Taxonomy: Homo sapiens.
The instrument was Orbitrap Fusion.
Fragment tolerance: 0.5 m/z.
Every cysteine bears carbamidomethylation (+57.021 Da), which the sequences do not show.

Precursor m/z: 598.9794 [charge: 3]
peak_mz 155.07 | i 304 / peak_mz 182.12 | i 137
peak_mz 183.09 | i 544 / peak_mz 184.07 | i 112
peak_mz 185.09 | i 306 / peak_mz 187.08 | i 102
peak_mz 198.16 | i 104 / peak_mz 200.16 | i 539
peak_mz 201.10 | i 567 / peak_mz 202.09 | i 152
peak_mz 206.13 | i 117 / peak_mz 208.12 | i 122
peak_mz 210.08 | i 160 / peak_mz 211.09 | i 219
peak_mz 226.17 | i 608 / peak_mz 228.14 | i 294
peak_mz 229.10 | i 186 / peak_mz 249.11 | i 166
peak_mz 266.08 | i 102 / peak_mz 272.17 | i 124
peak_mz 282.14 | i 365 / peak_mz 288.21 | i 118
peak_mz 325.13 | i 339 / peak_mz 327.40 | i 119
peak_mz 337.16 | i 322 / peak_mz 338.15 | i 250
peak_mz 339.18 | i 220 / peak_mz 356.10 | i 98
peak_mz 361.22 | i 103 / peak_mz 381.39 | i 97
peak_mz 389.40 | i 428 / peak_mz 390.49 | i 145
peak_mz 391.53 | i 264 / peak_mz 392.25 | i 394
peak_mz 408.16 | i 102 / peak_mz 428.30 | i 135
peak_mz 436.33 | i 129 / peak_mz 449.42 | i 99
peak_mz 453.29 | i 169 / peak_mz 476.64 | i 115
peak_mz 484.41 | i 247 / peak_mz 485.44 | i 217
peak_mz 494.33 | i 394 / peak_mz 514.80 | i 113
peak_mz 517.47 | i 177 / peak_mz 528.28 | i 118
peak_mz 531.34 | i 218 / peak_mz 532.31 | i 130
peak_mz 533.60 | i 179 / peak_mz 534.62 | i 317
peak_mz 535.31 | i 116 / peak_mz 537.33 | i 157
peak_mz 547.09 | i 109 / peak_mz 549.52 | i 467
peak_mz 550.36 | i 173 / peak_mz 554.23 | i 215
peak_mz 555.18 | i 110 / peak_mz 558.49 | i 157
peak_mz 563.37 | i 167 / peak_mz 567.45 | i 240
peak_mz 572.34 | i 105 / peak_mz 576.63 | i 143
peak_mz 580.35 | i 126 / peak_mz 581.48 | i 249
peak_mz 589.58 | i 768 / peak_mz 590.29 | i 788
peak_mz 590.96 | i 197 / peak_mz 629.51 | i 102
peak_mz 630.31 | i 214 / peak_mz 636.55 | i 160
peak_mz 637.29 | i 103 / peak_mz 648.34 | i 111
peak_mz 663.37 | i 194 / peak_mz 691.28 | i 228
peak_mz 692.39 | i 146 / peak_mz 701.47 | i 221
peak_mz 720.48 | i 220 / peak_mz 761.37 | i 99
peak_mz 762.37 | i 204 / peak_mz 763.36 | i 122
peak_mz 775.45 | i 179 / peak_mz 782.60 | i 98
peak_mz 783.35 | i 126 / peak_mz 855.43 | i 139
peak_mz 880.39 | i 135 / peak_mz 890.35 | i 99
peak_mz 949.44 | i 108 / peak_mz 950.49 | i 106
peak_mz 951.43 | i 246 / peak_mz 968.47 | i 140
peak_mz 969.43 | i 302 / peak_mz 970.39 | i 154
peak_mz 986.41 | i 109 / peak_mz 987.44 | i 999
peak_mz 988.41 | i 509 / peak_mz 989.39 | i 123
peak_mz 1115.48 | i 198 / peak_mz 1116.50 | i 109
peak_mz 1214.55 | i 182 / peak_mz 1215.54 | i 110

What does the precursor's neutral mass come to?
Neutral mass = 3 × (m/z − 1.00728) = 1793.916 Da.

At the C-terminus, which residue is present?
Arginine, symbol R.

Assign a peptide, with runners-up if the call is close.
QVQPQVQPQAHSQGPR(+10)
How sure: confident

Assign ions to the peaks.
y1 = 185.09, a2 = 200.16, b2-H2O = 210.08, b2-NH3 = 211.09, b2 = 228.14, y2 = 282.14, b3 = 356.10, b4 or b8++ = 453.29, y9++ = 494.33, y5 = 554.23, y10++ = 558.49, y6 = 691.28, y7 = 762.37, y7 13C = 763.36, y8 = 890.35, y9 = 987.44, y9 13C = 988.41, y10 = 1115.48, y10 13C = 1116.50, y11 = 1214.55, y11 13C = 1215.54

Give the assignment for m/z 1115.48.
m/z: 1115.48 | Ion: y10 | Description: the last 10 residues (QPQAHSQGPR), charge 1+

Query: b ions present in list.
b2 and b3.